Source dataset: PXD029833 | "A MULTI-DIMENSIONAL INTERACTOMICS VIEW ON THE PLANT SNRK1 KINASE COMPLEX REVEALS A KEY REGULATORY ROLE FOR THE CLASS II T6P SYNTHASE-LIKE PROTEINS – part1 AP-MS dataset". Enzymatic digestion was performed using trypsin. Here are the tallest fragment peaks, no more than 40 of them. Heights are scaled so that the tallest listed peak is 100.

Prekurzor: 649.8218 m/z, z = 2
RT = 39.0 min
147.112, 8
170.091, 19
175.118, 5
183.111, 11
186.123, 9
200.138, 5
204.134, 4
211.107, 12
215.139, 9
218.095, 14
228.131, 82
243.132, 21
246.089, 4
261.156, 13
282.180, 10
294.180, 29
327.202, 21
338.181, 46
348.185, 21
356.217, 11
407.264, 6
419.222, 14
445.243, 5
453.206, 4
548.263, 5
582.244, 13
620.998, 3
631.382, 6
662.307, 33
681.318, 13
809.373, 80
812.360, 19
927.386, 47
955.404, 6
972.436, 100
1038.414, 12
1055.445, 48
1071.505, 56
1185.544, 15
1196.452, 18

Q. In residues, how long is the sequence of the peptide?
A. It has 12 residues.

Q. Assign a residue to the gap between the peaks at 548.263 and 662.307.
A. The difference is 114.044, which corresponds to asparagine (N), residue mass 114.043.

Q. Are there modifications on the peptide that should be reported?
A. Negative.

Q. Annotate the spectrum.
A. y1 +K at 147.112; y2 +G at 204.134; y3 +G at 261.156; y4 +S at 348.185; y5 +A at 419.222; y6 +E at 548.263; y7 +N at 662.307; y8 +F at 809.373; y9 +Y at 972.436; y10 +V at 1071.505; y11 +N at 1185.544; b2 +IN at 228.131; b3 +V at 327.202; y2-H2O at 186.123; y9-NH3 at 955.404; b2-NH3 at 211.107; a2 at 200.138

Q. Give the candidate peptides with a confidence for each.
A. INVYFNEASGGK (99%)
Probably mixed in: NMQDMVEDYR, 2+, precursor 650.77. Ions: y1 at 175.118; b2 at 246.089; y2 at 338.181; y3 at 453.206; y4 at 582.244; y5 at 681.318; y6 at 812.360; y7 at 927.386; y8 at 1055.445